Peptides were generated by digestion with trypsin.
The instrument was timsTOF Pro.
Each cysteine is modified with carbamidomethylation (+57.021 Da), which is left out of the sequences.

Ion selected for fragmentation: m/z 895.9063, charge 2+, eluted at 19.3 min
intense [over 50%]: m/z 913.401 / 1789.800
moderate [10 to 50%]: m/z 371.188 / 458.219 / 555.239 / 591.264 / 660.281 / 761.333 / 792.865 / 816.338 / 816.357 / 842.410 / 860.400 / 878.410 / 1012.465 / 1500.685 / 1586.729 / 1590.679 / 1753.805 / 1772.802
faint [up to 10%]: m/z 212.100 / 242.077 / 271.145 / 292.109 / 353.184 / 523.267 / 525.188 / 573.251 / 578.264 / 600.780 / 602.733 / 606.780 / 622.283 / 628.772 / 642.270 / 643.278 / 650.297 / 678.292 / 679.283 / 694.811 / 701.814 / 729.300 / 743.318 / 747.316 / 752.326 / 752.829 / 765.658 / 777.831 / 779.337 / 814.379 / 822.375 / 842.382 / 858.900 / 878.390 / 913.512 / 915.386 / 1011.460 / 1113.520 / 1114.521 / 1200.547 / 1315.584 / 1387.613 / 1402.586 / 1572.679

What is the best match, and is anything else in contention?
SISTSDSTVPHTGGTASGE, 99%

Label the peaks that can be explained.
* 292.109 = y3
* 371.188 = b4-H2O
* 458.219 = b5-H2O
* 573.251 = b6-H2O
* 591.264 = b6
* 600.780 = y13 2+
* 650.297 = a7
* 660.281 = b7-H2O
* 678.292 = b7
* 679.283 = y8
* 701.814 = y15 2+
* 743.318 = y16-H2O 2+
* 752.326 = y16 2+
* 752.829 = y16 2+ isotope
* 761.333 = b8-H2O
* 779.337 = b8
* 816.357 = y9
* 822.375 = b18 2+
* 860.400 = b9-H2O
* 878.410 = b9
* 913.401 = y10
* 1012.465 = y11
* 1113.520 = y12
* 1114.521 = y12 isotope
* 1200.547 = y13
* 1315.584 = y14
* 1402.586 = y15
* 1572.679 = y17-H2O
* 1586.729 = b17
* 1590.679 = y17